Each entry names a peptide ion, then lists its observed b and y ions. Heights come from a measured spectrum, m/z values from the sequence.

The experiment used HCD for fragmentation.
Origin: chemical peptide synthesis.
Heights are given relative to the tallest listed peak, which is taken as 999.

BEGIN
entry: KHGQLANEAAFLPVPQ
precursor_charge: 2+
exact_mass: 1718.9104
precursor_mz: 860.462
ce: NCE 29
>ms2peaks
244.13 ... 999 [y2]
1280.67 ... 160 [b12]
1476.80 ... 100 [b14]
584.30 ... 90 [b11^2+]
640.84 ... 90 [b12^2+]
440.25 ... 80 [y4]
147.08 ... 70 [y1]
1167.59 ... 70 [b11]
510.76 ... 60 [b10^2+]
689.37 ... 60 [b13^2+]
1020.52 ... 30 [b10]
553.33 ... 20 [y5]
738.90 ... 20 [b14^2+]
949.48 ... 20 [b9]
343.20 ... 10 [y3]
475.25 ... 10 [b9^2+]
635.36 ... 10 [b6]
878.45 ... 10 [b8]
END

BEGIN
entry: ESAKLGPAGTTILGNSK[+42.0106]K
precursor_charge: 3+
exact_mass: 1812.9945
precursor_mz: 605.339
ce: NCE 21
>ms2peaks
575.31 ... 999 [y5]
688.40 ... 679 [y6]
620.35 ... 210 [b13^2+]
563.81 ... 200 [b12^2+]
801.48 ... 160 [y7]
507.27 ... 140 [b11^2+]
1013.53 ... 120 [b11]
344.70 ... 110 [y6^2+]
518.29 ... 100 [y4]
401.25 ... 70 [y7^2+]
902.53 ... 70 [y8]
451.77 ... 60 [y8^2+]
1126.61 ... 60 [b12]
912.48 ... 50 [b10]
404.25 ... 40 [y3]
147.11 ... 30 [y1]
456.74 ... 30 [b10^2+]
586.32 ... 30 [b6]
648.86 ... 30 [b14^2+]
754.41 ... 30 [b8]
317.22 ... 20 [y2]
811.43 ... 20 [b9]
799.47 ... 10 [y16^2+]
834.45 ... 10 [b17^2+]
END

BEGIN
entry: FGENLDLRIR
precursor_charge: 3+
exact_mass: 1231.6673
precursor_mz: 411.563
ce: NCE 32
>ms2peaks
543.31 ... 999 [y9^2+]
279.20 ... 709 [y4^2+]
450.27 ... 220 [y7^2+]
514.80 ... 180 [y8^2+]
175.12 ... 140 [y1]
205.10 ... 70 [b2]
288.20 ... 50 [y2]
393.25 ... 40 [y6^2+]
557.39 ... 40 [y4]
336.71 ... 30 [y5^2+]
672.42 ... 20 [y5]
END

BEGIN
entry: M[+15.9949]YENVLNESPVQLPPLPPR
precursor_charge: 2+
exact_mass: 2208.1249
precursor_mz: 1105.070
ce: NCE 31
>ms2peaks
676.41 ... 999 [y6]
369.22 ... 500 [y3]
653.26 ... 300 [b5]
311.11 ... 220 [b2]
789.50 ... 180 [y7]
440.15 ... 170 [b3]
554.19 ... 160 [b4]
1200.71 ... 130 [y11]
1113.68 ... 120 [y10]
1443.80 ... 100 [y13]
175.12 ... 60 [y1]
766.34 ... 60 [b6]
1009.43 ... 60 [b8]
1556.88 ... 60 [y14]
579.36 ... 40 [y5]
1329.75 ... 40 [y12]
272.17 ... 30 [y2]
END

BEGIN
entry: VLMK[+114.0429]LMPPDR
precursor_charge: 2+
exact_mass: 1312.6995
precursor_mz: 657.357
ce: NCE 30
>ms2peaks
484.25 ... 999 [y4]
728.38 ... 420 [y6]
615.29 ... 370 [y5]
1101.55 ... 210 [y8]
551.28 ... 200 [y8^2+]
970.51 ... 180 [y7]
213.16 ... 170 [b2]
830.46 ... 170 [b6]
175.12 ... 110 [y1]
485.76 ... 90 [y7^2+]
699.42 ... 80 [b5]
387.20 ... 70 [y3]
586.34 ... 70 [b4]
607.82 ... 40 [y9^2+]
344.20 ... 30 [b3]
1214.64 ... 20 [y9]
END

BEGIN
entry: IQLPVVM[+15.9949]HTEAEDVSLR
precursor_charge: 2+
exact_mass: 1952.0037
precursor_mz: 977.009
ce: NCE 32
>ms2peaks
242.15 ... 999 [b2]
799.90 ... 919 [y14^2+]
1156.56 ... 535 [y10]
1019.50 ... 394 [y9]
474.30 ... 343 [y4]
1598.78 ... 303 [y14]
175.12 ... 252 [y1]
856.44 ... 242 [y15^2+]
355.23 ... 222 [b3]
918.45 ... 212 [y8]
1303.59 ... 202 [y11]
789.41 ... 151 [y7]
701.84 ... 141 [y12^2+]
578.78 ... 121 [y10^2+]
589.33 ... 91 [y5]
1402.66 ... 81 [y12]
288.20 ... 71 [y2]
718.37 ... 71 [y6]
END

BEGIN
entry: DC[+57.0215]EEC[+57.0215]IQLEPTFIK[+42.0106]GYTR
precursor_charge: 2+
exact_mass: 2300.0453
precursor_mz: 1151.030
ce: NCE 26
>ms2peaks
1124.61 ... 999 [y9]
1253.65 ... 460 [y10]
1494.80 ... 310 [y12]
1366.74 ... 300 [y11]
1048.41 ... 170 [b8]
496.25 ... 130 [y4]
807.26 ... 120 [b6]
534.15 ... 110 [b4]
694.18 ... 110 [b5]
1177.45 ... 100 [b9]
666.36 ... 90 [y5]
935.32 ... 90 [b7]
1607.88 ... 90 [y13]
926.51 ... 40 [y7]
276.06 ... 30 [b2]
276.17 ... 30 [y2]
405.11 ... 30 [b3]
779.44 ... 30 [y6]
1767.91 ... 30 [y14]
END

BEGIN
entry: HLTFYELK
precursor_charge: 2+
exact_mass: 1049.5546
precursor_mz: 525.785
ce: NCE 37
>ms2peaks
251.15 ... 999 [b2]
147.11 ... 500 [y1]
260.20 ... 460 [y2]
800.42 ... 210 [y6]
662.33 ... 200 [b5]
499.27 ... 190 [b4]
791.37 ... 170 [b6]
352.20 ... 150 [b3]
552.30 ... 150 [y4]
913.50 ... 100 [y7]
389.24 ... 90 [y3]
699.37 ... 70 [y5]
END

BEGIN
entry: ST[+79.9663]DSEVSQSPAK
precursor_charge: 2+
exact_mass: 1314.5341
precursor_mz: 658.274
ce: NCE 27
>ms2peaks
617.33 ... 999 [y6]
716.39 ... 589 [y7]
932.47 ... 320 [y9]
315.20 ... 240 [y3]
402.23 ... 240 [y4]
845.44 ... 240 [y8]
1047.50 ... 180 [y10]
530.29 ... 120 [y5]
269.05 ... 90 [b2]
147.11 ... 60 [y1]
600.15 ... 60 [b5]
471.11 ... 40 [b4]
384.08 ... 30 [b3]
699.22 ... 30 [b6]
218.15 ... 20 [y2]
1001.35 ... 10 [b9]
END

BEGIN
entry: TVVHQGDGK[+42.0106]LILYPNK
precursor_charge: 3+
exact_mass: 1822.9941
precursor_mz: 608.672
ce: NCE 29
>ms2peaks
358.21 ... 999 [y3]
634.36 ... 549 [y5]
964.48 ... 490 [b9]
521.27 ... 480 [y4]
747.44 ... 480 [y6]
1077.57 ... 310 [b10]
860.52 ... 270 [y7]
482.75 ... 210 [b9^2+]
539.29 ... 130 [b10^2+]
794.38 ... 100 [b8]
261.16 ... 80 [y2]
737.36 ... 80 [b7]
565.31 ... 70 [b5]
147.11 ... 60 [y1]
201.12 ... 60 [b2]
437.25 ... 50 [b4]
1190.65 ... 50 [b11]
374.22 ... 30 [y6^2+]
595.83 ... 20 [b11^2+]
622.33 ... 10 [b6]
762.91 ... 10 [y13^2+]
END

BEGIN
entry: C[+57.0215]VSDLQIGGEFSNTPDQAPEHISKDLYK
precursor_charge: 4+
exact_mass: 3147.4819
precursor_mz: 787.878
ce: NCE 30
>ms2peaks
820.92 ... 999 [y14^2+]
971.98 ... 380 [y17^2+]
703.31 ... 350 [b6]
928.46 ... 260 [y16^2+]
816.39 ... 250 [b7]
1045.51 ... 240 [y18^2+]
871.44 ... 230 [y15^2+]
1167.06 ... 210 [y21^2+]
1229.65 ... 170 [y10]
260.11 ... 160 [b2]
462.17 ... 160 [b4]
1059.48 ... 140 [b10]
575.25 ... 130 [b5]
1138.55 ... 120 [y20^2+]
615.33 ... 110 [y10^2+]
423.26 ... 100 [y3]
714.88 ... 100 [y12^2+]
753.41 ... 100 [y6]
772.39 ... 100 [y13^2+]
147.11 ... 90 [y1]
547.61 ... 90 [y14^3+]
310.18 ... 80 [y2]
347.14 ... 40 [b3]
930.43 ... 40 [b9]
538.29 ... 30 [y4]
1223.60 ... 30 [y22^2+]
END

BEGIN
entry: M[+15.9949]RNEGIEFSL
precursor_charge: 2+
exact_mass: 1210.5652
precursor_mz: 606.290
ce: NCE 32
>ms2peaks
846.38 ... 999 [b7]
219.13 ... 480 [y2]
717.33 ... 440 [b6]
604.25 ... 260 [b5]
993.45 ... 210 [b8]
132.10 ... 150 [y1]
423.69 ... 80 [b7^2+]
547.23 ... 70 [b4]
302.63 ... 60 [b5^2+]
366.20 ... 50 [y3]
1080.48 ... 50 [b9]
359.17 ... 30 [b6^2+]
418.19 ... 20 [b3]
540.74 ... 20 [b9^2+]
END

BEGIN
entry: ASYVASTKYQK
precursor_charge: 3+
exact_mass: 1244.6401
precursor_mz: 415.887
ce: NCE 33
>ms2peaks
825.45 ... 999 [y7]
754.41 ... 490 [y6]
438.23 ... 370 [y3]
159.08 ... 260 [b2]
924.51 ... 260 [y8]
147.11 ... 230 [y1]
413.23 ... 220 [y7^2+]
667.38 ... 180 [y5]
566.33 ... 150 [y4]
462.76 ... 120 [y8^2+]
377.71 ... 80 [y6^2+]
808.42 ... 80 [b8]
275.17 ... 70 [y2]
421.21 ... 50 [b4]
680.33 ... 40 [b7]
334.19 ... 30 [y5^2+]
END